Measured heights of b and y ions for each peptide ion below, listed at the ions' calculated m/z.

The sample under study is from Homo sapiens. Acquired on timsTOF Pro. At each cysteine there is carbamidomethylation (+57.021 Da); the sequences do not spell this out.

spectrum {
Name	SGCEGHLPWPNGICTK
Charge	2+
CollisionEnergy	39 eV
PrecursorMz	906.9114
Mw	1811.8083
idx,Peak m/z,norm. int.,assignment
1,248.160,71,y2
2,408.191,33,y3
3,434.134,30,b4
4,628.214,74,b6
5,741.298,58,b7
6,789.392,100,y7
7,1072.524,50,y9
8,1185.609,28,y10
9,1292.548,30,b12
10,1322.667,16,y11
}

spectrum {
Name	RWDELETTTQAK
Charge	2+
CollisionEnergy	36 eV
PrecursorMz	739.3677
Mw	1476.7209
idx,Peak m/z,norm. int.,assignment
1,218.150,100,y2
2,346.208,32,y3
3,447.256,15,y4
4,458.215,88,b3
5,548.304,56,y5
6,587.257,58,b4
7,649.352,63,y6
8,829.384,44,b6
9,891.478,49,y8
10,930.432,42,b7
11,1020.521,14,y9
12,1260.585,14,b10
}

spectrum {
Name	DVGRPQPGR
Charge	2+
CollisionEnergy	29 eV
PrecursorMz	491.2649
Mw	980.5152
idx,Peak m/z,norm. int.,assignment
1,215.103,38,b2
2,272.124,6,b3
3,329.193,14,y3
4,428.225,23,b4
5,457.252,7,y4
6,525.278,7,b5
7,554.305,100,y5
8,653.337,38,b6
9,710.406,6,y6
10,750.389,30,b7
11,767.427,3,y7
12,807.411,26,b8
}